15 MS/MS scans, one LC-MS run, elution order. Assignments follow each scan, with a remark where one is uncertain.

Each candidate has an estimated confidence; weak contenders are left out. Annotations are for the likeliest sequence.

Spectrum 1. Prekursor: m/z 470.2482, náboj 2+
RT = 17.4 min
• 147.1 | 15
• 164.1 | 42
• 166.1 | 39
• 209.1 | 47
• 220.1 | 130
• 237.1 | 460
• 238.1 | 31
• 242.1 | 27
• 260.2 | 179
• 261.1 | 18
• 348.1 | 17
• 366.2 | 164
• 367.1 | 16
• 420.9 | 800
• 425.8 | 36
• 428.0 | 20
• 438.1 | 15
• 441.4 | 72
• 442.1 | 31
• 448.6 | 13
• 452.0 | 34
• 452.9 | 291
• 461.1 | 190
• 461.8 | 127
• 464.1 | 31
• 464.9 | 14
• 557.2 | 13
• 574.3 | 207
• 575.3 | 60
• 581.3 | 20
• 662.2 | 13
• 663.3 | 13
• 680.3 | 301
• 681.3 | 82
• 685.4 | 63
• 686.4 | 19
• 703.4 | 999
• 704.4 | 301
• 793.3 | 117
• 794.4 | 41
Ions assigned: 147.1 y1, 260.2 y2, 574.3 y5, 703.4 y6, 420.9 y7^2+, 237.1 b2, 366.2 b3, 680.3 b6, 793.3 b7, 242.1 y2-H2O, 685.4 y6-H2O, 220.1 b2-NH3, 348.1 b3-H2O, 662.2 b6-H2O, 209.1 a2, 461.1 p-H2O^2+, 367.1 b3 M+1, 575.3 y5 M+1, 681.3 b6 M+1, 686.4 y6-H2O M+1, 704.4 y6 M+1, 794.4 b7 M+1
Assignment: VHEGQELK
Assignment confidence: 99%
Chemical formula: C40H66N12O14; Bonds covered: 5 of 7

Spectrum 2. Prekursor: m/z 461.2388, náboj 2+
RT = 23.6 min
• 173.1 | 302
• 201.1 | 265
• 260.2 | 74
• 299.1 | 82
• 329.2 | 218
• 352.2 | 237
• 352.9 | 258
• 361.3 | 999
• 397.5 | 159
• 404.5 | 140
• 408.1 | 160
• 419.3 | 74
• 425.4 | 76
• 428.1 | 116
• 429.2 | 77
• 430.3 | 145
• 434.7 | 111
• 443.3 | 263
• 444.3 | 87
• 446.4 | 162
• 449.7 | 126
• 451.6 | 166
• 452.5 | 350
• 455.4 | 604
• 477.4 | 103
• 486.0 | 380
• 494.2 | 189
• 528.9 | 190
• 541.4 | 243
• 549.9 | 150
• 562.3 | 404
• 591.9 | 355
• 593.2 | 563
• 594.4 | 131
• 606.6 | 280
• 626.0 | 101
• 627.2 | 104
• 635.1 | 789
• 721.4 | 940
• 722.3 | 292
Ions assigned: 494.2 y4, 593.2 y5, 721.4 y6, 361.3 y6^2+, 201.1 b2, 329.2 b3, 428.1 b4, 173.1 a2, 452.5 p-H2O^2+, 594.4 y5 M+1, 722.3 y6 M+1
Assignment: SIQVEM(+15.99)AK
Assignment confidence: 90%
Chemical formula: C38H68N10O14S; Bonds covered: 3 of 7

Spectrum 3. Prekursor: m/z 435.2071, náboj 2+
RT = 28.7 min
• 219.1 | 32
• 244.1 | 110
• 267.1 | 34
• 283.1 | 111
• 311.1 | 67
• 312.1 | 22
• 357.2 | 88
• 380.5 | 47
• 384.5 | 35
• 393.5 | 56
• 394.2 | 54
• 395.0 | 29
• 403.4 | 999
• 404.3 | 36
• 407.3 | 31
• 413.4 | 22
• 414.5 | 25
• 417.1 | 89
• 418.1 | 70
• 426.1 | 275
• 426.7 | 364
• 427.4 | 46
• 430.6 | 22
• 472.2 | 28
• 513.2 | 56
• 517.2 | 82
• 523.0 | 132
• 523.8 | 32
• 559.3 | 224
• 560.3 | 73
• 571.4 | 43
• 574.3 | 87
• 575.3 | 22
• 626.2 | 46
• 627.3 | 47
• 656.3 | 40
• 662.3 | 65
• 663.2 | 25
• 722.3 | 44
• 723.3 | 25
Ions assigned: 244.1 y2, 357.2 y3, 472.2 y4, 559.3 y5, 722.3 y6, 311.1 b2, 513.2 b4, 626.2 b5, 723.3 b6, 283.1 a2, 426.7 p-H2O^2+, 560.3 y5 M+1
Assignment: M(+15.99)YSDLPK
Assignment confidence: 99%
Chemical formula: C38H60N8O13S; Bonds covered: 6 of 6

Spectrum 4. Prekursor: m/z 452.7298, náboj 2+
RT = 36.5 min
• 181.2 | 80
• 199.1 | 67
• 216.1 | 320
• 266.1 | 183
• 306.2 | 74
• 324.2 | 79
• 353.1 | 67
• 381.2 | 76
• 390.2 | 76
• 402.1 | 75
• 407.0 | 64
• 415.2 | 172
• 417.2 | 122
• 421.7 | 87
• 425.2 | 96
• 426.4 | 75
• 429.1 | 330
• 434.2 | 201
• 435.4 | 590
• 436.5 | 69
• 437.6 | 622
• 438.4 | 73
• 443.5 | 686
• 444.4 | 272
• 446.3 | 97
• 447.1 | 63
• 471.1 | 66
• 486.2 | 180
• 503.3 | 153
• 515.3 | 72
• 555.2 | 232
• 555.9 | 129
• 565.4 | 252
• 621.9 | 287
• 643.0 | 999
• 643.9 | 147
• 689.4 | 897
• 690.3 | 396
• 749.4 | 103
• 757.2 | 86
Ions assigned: 390.2 y3, 503.3 y4, 689.4 y5, 216.1 b2, 402.1 b3, 515.3 b4, 486.2 y4-NH3, 199.1 b2-NH3, 443.5 p-H2O^2+, 690.3 y5 M+1
Assignment: SQWLQDK
Assignment confidence: 95%
Chemical formula: C40H61N11O13; Bonds covered: 3 of 6

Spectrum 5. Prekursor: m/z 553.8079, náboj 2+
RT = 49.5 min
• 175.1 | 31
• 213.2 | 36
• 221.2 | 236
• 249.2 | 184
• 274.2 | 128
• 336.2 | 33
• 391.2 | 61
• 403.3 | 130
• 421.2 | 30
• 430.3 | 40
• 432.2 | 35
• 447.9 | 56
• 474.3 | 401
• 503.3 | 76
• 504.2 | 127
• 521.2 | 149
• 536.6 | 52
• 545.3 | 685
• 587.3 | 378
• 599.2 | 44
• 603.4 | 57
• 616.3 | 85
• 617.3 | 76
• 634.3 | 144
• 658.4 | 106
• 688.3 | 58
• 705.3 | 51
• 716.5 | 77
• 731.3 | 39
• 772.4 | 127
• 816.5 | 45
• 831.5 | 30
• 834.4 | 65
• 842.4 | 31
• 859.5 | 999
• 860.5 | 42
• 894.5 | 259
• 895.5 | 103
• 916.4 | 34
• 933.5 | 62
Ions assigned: 391.2 y3, 504.2 y4, 731.3 y6, 894.5 y7, 447.9 y7^2+, 213.2 b2, 716.5 b6, 831.5 b7, 895.5 y7 M+1
Assignment: LVYQVIDEK
Assignment confidence: 99%
Chemical formula: C51H83N11O16; Bonds covered: 5 of 8

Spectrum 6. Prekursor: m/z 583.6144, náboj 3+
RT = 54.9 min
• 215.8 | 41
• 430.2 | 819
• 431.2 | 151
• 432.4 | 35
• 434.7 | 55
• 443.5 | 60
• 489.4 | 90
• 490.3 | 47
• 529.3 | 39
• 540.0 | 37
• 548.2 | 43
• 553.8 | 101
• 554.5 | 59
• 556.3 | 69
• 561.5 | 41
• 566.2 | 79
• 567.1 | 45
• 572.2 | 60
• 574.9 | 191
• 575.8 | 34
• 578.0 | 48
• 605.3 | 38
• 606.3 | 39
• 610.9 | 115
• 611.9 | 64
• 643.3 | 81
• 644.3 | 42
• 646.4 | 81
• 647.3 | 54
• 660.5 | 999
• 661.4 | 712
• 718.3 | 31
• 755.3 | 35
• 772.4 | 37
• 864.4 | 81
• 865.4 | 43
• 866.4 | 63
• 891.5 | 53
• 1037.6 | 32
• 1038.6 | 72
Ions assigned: 430.2 y4, 215.8 y4^2+, 529.3 y5, 643.3 y6, 772.4 y7, 443.5 y8^2+, 864.4 b9, 489.4 b10^2+, 553.8 b11^2+, 610.9 b12^2+, 660.5 b13^2+, 755.3 y7-NH3, 431.2 y4 M+1, 644.3 y6 M+1, 865.4 b9 M+1
Assignment: AGLGM(+15.99)M(+15.99)DGVLENVPSAR
Assignment confidence: 90%
Chemical formula: C71H121N21O26S2; Bonds covered: 5 of 16

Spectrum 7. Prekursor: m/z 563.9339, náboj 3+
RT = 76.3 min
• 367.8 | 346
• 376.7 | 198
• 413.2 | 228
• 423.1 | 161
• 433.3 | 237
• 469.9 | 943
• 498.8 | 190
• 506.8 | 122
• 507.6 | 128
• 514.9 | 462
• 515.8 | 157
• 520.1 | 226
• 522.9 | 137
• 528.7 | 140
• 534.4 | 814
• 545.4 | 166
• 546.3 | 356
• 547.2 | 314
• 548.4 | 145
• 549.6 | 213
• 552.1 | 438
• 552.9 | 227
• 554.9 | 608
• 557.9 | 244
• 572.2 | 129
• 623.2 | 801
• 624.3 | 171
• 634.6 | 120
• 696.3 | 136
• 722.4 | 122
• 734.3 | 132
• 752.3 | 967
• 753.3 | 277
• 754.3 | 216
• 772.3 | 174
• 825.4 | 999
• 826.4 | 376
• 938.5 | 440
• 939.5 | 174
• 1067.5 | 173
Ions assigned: 423.1 y3, 552.1 y4, 623.2 y5, 752.3 y6, 376.7 y6^2+, 433.3 y7^2+, 825.4 b8, 413.2 b8^2+, 938.5 b9, 469.9 b9^2+, 1067.5 b10, 534.4 b10^2+, 634.6 b12^2+, 772.3 b14^2+, 734.3 y6-H2O, 557.9 p-H2O^3+, 624.3 y5 M+1, 753.3 y6 M+1, 826.4 b8 M+1, 939.5 b9 M+1
Assignment: LPDAVEEAIEAEM(+15.99)EK
Assignment confidence: 90%
Chemical formula: C71H116N16O29S; Bonds covered: 6 of 14

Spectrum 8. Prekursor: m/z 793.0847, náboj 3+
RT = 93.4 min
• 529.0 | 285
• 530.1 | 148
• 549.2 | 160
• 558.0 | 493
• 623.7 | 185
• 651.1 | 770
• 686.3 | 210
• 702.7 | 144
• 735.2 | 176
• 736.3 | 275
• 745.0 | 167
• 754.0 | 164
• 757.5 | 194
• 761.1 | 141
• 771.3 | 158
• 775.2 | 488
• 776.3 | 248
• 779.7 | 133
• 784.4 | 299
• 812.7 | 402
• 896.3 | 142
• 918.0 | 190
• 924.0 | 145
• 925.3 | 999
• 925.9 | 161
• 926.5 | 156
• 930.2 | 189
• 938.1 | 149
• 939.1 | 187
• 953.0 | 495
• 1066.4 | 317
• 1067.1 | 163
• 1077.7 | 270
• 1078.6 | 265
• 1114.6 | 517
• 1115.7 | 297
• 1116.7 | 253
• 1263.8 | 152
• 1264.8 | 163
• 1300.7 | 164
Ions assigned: 549.2 y5, 1114.6 y10, 558.0 y10^2+, 1300.7 y11, 651.1 y11^2+, 812.7 y14^2+, 925.3 y16^2+, 529.0 b5, 1077.7 b10, 1263.8 b11, 745.0 b13^2+, 1115.7 y10 M+1
Assignment: TAQDLPQPLLWPQLQVSEGEK
Assignment confidence: 90%
Chemical formula: C107H169N27O34; Bonds covered: 6 of 20

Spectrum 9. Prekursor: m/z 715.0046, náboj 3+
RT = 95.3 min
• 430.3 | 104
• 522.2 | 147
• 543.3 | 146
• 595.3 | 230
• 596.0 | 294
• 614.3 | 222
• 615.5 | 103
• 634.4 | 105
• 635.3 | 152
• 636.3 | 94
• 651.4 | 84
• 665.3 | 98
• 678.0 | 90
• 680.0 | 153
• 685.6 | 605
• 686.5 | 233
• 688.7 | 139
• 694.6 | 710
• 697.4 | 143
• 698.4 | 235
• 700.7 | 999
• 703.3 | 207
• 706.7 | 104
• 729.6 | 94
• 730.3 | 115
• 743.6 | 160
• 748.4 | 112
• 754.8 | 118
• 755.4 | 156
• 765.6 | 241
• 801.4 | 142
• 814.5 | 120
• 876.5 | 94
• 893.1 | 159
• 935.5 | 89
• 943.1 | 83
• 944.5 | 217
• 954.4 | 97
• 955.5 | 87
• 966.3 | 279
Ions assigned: 522.2 y4, 635.3 y5, 748.4 y6, 634.4 y10^2+, 876.5 b8, 698.4 b12^2+, 754.8 b13^2+, 730.3 y6-H2O
Assignment: ADQEFDGLYNELLLEM(+15.99)AR
Assignment confidence: 90%
Chemical formula: C93H143N23O33S; Bonds covered: 4 of 17

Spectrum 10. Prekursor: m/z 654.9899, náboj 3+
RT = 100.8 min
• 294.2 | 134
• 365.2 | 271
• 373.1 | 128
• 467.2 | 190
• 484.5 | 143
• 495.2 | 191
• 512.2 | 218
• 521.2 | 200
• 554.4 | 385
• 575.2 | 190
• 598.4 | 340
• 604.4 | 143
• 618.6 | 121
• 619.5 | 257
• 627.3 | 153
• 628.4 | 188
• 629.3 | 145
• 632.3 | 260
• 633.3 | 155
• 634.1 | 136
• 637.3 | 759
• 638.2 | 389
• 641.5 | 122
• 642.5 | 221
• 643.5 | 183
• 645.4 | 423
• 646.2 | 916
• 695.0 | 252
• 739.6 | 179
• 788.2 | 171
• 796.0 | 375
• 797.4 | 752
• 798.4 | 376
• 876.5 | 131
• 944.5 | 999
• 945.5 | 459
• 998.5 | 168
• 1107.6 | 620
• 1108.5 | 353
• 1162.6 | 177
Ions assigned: 575.2 y5, 739.6 y13^2+, 796.0 y14^2+, 373.1 b3, 1162.6 b10, 695.0 b12^2+
Assignment: DAWLDYDPVSLISQGQR
Assignment confidence: 90%
Chemical formula: C87H131N23O29; Bonds covered: 4 of 16

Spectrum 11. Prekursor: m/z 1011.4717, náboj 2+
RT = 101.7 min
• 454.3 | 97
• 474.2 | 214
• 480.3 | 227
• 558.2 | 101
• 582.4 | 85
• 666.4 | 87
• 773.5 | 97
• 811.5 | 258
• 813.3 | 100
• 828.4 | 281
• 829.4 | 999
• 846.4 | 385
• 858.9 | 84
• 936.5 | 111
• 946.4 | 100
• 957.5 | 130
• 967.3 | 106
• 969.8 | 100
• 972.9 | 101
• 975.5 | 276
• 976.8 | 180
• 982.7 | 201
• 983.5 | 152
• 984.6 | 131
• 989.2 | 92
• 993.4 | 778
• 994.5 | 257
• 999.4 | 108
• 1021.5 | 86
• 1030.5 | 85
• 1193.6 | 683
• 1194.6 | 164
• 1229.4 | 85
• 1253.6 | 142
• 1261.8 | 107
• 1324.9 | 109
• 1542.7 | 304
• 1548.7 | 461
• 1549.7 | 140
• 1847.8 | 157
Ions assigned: 474.2 y4, 773.5 y7, 1030.5 y9, 1193.6 y10, 1542.7 y13, 480.3 b4, 829.4 b7, 1548.7 b13, 1847.8 b16, 811.5 b7-H2O, 1194.6 y10 M+1, 1549.7 b13 M+1
Assignment: (-17.03)-QRPDAYDYAWLADALDR
Assignment confidence: 90%
Chemical formula: C91H128N24O29; Bonds covered: 6 of 16

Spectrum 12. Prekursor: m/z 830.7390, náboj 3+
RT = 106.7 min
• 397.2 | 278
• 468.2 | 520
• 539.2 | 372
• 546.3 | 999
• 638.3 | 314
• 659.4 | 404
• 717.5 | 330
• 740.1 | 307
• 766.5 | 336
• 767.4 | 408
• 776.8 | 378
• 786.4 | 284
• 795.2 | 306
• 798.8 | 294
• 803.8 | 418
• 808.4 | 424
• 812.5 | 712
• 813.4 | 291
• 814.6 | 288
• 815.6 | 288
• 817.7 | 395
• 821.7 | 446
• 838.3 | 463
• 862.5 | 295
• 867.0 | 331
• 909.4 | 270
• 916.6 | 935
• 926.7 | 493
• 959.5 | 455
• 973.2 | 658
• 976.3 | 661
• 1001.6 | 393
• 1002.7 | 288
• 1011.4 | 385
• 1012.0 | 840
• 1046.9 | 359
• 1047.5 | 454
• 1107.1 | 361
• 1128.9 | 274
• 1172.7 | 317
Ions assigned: 546.3 y4, 766.5 y13^2+, 959.5 b9, 867.0 b16^2+, 973.2 b18^2+, 1001.6 b19^2+, 659.4 y5 or b6, 916.6 y16^2+ or b17^2+
Assignment: SGLQWSDGQPLTAEDFVLGWQR
Assignment confidence: 60%

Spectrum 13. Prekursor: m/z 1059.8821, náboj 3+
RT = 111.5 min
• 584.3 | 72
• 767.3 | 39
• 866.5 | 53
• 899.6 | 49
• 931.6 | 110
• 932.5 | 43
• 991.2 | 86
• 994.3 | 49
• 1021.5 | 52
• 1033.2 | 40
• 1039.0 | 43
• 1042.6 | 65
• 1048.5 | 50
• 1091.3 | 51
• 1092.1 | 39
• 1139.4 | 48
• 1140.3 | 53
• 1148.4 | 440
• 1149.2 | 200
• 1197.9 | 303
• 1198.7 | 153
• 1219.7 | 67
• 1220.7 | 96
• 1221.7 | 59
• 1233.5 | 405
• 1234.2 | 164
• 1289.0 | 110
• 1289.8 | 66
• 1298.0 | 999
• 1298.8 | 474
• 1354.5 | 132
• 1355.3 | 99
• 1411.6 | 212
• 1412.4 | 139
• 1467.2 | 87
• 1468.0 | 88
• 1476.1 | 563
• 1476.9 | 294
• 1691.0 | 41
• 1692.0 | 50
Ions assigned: 931.6 y8, 991.2 y17^2+, 1091.3 y19^2+, 1148.4 y20^2+, 1197.9 y21^2+, 1233.5 y22^2+, 1298.0 y23^2+, 1354.5 y24^2+, 1411.6 y25^2+, 1476.1 y26^2+, 584.3 b5, 767.3 b7-NH3, 866.5 b8-NH3, 1289.0 y23-H2O^2+ or y23-NH3^2+, 1467.2 y26-H2O^2+ or y26-NH3^2+, 932.5 y8 M+1
Assignment: VQENIEAVNTVLEEIDAHEIPTLLVM(+15.99)NK
Assignment confidence: 90%
Chemical formula: C138H229N35O48S; Bonds covered: 10 of 27

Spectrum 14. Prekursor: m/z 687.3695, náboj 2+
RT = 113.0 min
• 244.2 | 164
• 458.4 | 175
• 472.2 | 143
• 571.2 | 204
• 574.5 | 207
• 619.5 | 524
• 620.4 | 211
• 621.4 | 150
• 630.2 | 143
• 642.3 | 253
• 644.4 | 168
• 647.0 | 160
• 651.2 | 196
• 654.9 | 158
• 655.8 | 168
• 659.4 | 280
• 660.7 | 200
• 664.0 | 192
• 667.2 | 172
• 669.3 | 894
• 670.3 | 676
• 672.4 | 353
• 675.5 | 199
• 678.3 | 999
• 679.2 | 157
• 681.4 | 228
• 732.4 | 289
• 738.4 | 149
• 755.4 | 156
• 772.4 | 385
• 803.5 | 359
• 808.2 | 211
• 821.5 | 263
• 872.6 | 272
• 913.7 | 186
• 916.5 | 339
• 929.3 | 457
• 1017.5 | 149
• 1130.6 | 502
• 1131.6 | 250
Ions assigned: 244.2 y2, 472.2 y4, 619.5 y5, 732.4 y6, 803.5 y7, 916.5 y8, 571.2 b5, 642.3 b6, 755.4 b7, 1017.5 b9, 1130.6 b10, 738.4 b7-NH3, 678.3 p-H2O^2+, 620.4 y5 M+1, 1131.6 b10 M+1
Assignment: DDNLLALFDIPK
Assignment confidence: 99%
Chemical formula: C63H100N14O20; Bonds covered: 7 of 11

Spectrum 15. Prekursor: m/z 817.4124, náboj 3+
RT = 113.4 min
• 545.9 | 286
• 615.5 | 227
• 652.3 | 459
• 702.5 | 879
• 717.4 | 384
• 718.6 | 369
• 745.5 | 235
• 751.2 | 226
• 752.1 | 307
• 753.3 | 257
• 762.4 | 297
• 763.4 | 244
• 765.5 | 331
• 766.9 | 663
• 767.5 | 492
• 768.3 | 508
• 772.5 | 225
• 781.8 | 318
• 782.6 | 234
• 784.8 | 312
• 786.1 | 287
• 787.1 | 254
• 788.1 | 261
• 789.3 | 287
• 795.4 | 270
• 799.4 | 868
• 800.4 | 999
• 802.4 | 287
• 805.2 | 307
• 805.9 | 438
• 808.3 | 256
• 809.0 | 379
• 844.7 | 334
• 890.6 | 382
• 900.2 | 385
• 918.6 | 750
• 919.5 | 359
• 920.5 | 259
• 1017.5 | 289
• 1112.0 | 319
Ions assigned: 652.3 y5, 765.5 y6, 545.9 y9^2+, 717.4 y12^2+, 766.9 y13^2+, 1112.0 y20^2+, 762.4 b7, 1017.5 b10, 900.2 b17^2+, 918.6 y16^2+ or b9
Assignment: DIASDLFGVVNDNPDIITNVYR
Assignment confidence: 90%
Chemical formula: C108H168N28O37; Bonds covered: 7 of 21

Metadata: Species of origin: Escherichia coli. The study asks how formylation or acetylation of initiator methionines affects their oxidation and their enzymatic reduction by methionine sulfoxide reductases. These two runs appear to be in vitro assays of a formylated MobB N-terminal substrate reduced by MsrA or by MsrB. Sample conditions: method: C18 nanoLC, Orbitrap Fusion Lumos, positive mode, DDA CID. Proteins were subjected to digestion with trypsin. Fragmented by CID. Low-resolution MS/MS; allow 0.5 m/z on fragment masses.